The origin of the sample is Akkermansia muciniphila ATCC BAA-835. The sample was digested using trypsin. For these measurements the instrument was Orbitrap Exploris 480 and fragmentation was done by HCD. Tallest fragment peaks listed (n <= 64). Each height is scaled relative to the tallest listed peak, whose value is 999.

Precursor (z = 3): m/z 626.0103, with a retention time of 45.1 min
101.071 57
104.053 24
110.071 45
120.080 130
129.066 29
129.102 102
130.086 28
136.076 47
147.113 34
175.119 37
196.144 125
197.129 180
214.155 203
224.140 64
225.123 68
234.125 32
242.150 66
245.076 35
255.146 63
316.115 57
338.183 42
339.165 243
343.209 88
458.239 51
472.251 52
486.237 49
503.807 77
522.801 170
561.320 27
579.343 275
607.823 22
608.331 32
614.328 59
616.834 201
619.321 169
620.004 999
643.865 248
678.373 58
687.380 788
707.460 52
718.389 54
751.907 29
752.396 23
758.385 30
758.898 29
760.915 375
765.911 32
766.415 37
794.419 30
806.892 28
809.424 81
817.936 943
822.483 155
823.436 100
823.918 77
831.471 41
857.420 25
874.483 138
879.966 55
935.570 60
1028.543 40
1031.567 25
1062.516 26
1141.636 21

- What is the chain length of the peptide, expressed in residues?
  Peptide length = 16 residues.

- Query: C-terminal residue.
  Residue: arginine (R).

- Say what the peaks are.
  {"175.12": "y1", "343.21": "y3", "472.25": "y4", "619.32": "y5", "718.39": "y6", "831.47": "y7", "522.80": "y9(2+)", "579.34": "y10(2+)", "643.87": "y11(2+)", "687.38": "y12(2+)", "760.92": "y13(2+)", "817.94": "y14(2+)", "874.48": "y15(2+)", "242.15": "b2", "255.15": "y2-17", "678.37": "y12-18(2+)", "751.91": "y13-18(2+)", "752.40": "y13-17(2+)", "809.42": "y14-17(2+)", "224.14": "b2-18", "225.12": "b2-17", "338.18": "b3-18", "339.17": "b3-17", "486.24": "b4-17", "758.90": "b13-17(2+)", "794.42": "b14-17(2+)", "101.07": "a1", "214.16": "a2", "620.00": "prec-18(3+)", "120.08": "imm(F)"}

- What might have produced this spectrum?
  1. QLNFSEIGRLVFEAPR, confident, 99%